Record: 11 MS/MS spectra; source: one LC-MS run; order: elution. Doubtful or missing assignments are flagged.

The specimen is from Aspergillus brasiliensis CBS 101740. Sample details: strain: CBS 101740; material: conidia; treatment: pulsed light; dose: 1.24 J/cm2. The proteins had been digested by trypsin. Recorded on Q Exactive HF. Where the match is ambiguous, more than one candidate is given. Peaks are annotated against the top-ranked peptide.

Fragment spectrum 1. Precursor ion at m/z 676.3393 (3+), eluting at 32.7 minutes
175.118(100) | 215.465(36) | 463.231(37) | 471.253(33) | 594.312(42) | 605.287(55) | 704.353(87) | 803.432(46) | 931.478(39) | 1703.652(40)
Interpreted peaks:
| m/z | ion |
|---|---|
| 175.118 | y1 +R |
| 605.287 | y5 |
| 704.353 | y6 +V |
| 803.432 | y7 +V |
| 931.478 | y8 +Q |
| 594.312 | y10++ +QQ |
| 463.231 | b4-H2O |
Shortlist:
  LEHTIPM[Oxidation]QQQVVSVEDR via the M+2 peak	more likely than not
  LEHTIPM[Oxidation]Q[Deamidated]QQVVSVEDR via the M+1 peak	less likely
  LEHTIPM[Oxidation]QQ[Deamidated]QVVSVEDR via the M+1 peak	less likely
Either deamidation, or the instrument picked a heavier isotope.

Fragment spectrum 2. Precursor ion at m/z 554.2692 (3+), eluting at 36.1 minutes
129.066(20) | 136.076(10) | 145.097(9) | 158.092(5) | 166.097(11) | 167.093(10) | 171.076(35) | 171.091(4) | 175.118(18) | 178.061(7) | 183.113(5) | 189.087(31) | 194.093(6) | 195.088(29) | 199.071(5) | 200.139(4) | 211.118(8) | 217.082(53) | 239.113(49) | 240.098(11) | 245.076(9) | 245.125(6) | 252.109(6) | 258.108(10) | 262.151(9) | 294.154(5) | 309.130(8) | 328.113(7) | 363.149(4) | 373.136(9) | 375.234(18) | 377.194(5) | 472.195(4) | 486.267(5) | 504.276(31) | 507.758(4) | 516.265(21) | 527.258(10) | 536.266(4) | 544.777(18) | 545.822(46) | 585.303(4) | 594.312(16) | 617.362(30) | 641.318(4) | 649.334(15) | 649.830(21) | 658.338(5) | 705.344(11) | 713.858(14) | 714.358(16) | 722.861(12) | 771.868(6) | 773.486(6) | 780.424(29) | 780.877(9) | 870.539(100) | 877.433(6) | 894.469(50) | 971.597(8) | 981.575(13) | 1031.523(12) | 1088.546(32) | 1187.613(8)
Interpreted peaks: no assignments
Shortlist: unassigned

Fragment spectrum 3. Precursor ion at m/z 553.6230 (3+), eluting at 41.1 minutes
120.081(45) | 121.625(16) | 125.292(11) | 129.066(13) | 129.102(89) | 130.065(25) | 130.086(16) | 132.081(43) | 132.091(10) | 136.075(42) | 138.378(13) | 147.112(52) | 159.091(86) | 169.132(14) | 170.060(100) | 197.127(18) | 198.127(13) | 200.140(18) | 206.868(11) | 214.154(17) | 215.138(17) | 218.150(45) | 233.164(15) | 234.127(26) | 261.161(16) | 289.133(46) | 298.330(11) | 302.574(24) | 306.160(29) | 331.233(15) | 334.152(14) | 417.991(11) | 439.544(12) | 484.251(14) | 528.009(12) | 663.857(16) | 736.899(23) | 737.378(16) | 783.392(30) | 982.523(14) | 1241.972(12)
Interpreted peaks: no assignments
Shortlist: unassigned

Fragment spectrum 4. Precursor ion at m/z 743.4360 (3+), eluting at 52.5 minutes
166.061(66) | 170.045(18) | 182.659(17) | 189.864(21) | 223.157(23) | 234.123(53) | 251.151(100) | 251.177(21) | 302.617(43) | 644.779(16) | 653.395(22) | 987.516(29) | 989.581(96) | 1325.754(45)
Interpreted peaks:
| m/z | ion |
|---|---|
| 987.516 | y8 |
| 1325.754 | y11 +PLK |
| 989.581 | y17++ |
| 251.151 | b2 +IH |
| 223.157 | a2 |
| 653.395 | PLSINK internal |
Shortlist:
  IHPLSINKPLKPLSDW[Oxidation]VVR	less likely

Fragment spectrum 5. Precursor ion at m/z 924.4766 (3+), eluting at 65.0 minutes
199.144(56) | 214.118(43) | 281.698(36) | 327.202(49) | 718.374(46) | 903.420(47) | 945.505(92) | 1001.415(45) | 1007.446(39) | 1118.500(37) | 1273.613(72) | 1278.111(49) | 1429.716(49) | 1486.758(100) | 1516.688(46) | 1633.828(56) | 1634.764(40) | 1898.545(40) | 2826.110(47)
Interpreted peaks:
| m/z | ion |
|---|---|
| 903.420 | y7 |
| 1273.613 | y11 |
| 1516.688 | y13 +NE |
| 199.144 | b2 +VV |
| 327.202 | b3 +Q |
| 1278.111 | y24-NH3++ |
Shortlist:
  VVQAGTLADASKLNEGVDVEFYTSTR via the M+1 peak	about even

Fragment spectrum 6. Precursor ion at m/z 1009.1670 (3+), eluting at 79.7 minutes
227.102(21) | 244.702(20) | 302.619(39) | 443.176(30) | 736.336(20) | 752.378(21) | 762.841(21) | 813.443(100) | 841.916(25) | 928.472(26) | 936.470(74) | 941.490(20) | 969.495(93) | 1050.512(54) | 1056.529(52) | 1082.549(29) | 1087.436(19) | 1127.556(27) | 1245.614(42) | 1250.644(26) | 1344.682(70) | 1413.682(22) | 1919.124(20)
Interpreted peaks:
| m/z | ion |
|---|---|
| 752.378 | y6 |
| 936.470 | y8 +PS |
| 1050.512 | y9 +N |
| 1250.644 | y11 +SL |
| 1413.682 | y12 +Y |
| 969.495 | b8 |
| 941.490 | a8 |
| 443.176 | PSEE internal |
Shortlist:
  DLLDREVQPSEESLYSLNPSETSFIR via the M+1 peak	about even

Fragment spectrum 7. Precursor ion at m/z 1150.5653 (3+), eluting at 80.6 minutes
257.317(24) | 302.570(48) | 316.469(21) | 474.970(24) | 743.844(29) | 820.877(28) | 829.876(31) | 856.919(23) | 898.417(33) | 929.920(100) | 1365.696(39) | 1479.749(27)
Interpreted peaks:
| m/z | ion |
|---|---|
| 1365.696 | y14 |
| 898.417 | b8 |
| 743.844 | b13++ |
| 829.876 | b15++ +AT |
| 929.920 | b17++ +AE |
| 820.877 | b15-H2O++ |
Shortlist:
  RGETHM[Oxidation]AVSMLQEATAEILSTETSATQLSAAAK	less likely

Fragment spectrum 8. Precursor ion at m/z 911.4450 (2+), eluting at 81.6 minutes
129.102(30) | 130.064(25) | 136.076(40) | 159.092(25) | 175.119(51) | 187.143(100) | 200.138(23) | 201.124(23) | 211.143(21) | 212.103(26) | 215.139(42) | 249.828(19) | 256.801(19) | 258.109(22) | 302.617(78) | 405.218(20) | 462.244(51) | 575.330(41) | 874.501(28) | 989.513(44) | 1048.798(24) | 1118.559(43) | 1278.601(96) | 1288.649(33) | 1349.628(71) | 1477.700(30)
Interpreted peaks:
| m/z | ion |
|---|---|
| 175.119 | y1 +R |
| 462.244 | y3 +WT |
| 575.330 | y4 +L |
| 874.501 | y6 +LW |
| 989.513 | y7 +D |
| 1118.559 | y8 +E |
| 1278.601 | y9 +C[Carbamidomethyl] |
| 1349.628 | y10 +A |
| 1477.700 | y11 +Q |
| 215.139 | b2 +TL |
| 187.143 | a2 |
| 258.109 | EQ internal |
| 159.092 | imm(W) |
Shortlist:
  TLEQAC[Carbamidomethyl]EDLWLWTR via the M+1 peak	highly likely
Monoisotopic mass: 1819.8563 Da

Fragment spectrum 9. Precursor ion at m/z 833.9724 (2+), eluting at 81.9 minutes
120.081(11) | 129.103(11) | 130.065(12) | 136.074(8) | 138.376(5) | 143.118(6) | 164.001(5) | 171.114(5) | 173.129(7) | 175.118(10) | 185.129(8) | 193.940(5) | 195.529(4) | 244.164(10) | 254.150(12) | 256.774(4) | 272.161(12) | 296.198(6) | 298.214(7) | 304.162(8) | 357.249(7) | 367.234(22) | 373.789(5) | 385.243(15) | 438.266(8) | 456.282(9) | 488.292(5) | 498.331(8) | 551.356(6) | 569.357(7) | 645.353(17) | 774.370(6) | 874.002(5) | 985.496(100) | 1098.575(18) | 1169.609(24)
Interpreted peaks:
| m/z | ion |
|---|---|
| 175.118 | y1 +R |
| 304.162 | y2 +E |
| 645.353 | y5 +VLE |
| 985.496 | y8 +PQN[Deamidated] |
| 1098.575 | y9 +I |
| 1169.609 | y10 +A |
| 185.129 | b2 +LA |
| 272.161 | b3 +S |
| 385.243 | b4 +L |
| 498.331 | b5 +L |
| 569.357 | b6 +A |
| 254.150 | b3-H2O |
| 367.234 | b4-H2O |
| 551.356 | b6-H2O |
| 244.164 | a3 |
| 357.249 | a4 |
| 298.214 | LLA internal |
Shortlist:
  LASLLAIPQN[Deamidated]VLEER	more likely than not
  LASLLAIPQ[Deamidated]NVLEER	less likely
These differ only in where the modification sits.

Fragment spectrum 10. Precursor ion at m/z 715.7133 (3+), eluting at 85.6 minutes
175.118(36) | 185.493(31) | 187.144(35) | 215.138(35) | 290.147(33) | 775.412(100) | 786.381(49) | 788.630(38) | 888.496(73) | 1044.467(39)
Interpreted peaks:
| m/z | ion |
|---|---|
| 187.144 | y3++ +LIK |
| 775.412 | y7 |
| 888.496 | y8 +I |
| 786.381 | b7 |
| 1044.467 | b9 +EE |
| 215.138 | TL internal |
Shortlist:
  LGQC[Carbamidomethyl]DVIEEVIIGEDTLIK via the M+1 peak	highly likely
Monoisotopic mass: 2143.1082 Da

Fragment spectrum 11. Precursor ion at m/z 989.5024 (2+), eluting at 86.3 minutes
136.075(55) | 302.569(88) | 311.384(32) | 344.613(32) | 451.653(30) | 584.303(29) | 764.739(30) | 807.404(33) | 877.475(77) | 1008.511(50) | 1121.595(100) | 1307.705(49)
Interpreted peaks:
| m/z | ion |
|---|---|
| 877.475 | y7 |
| 1008.511 | y8 +M |
| 1121.595 | y9 +I |
| 1307.705 | y11 +SV |
| 136.075 | imm(Y) |
Shortlist:
  YTIYESVIMPIESYLR via the M+1 peak	highly likely
Monoisotopic mass: 1975.9965 Da